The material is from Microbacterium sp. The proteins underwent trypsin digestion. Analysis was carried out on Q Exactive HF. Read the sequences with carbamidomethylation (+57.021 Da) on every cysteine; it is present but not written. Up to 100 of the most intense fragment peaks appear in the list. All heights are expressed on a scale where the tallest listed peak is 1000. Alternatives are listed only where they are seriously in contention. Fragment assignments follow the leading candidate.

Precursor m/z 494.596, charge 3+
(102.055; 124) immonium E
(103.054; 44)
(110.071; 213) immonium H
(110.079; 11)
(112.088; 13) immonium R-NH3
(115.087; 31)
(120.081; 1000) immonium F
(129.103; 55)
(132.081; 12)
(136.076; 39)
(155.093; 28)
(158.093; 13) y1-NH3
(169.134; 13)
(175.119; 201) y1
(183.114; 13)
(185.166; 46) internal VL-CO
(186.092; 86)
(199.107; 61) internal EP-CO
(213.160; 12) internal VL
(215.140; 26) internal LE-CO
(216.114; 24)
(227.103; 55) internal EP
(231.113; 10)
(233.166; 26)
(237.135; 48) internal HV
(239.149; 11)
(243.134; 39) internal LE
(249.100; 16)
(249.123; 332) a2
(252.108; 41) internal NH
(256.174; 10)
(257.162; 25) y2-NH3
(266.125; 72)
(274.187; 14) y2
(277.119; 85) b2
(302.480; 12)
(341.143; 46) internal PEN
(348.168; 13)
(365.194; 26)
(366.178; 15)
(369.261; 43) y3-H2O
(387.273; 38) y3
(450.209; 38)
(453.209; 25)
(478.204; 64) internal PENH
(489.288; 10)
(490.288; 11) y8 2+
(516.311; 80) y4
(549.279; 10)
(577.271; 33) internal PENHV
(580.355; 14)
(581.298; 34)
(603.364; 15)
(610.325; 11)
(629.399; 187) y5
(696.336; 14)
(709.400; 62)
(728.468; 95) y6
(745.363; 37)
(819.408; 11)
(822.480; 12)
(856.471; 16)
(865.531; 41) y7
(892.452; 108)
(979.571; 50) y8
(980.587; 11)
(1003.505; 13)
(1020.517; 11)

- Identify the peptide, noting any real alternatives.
  FEPENHVLEIVR
Certainty: 99%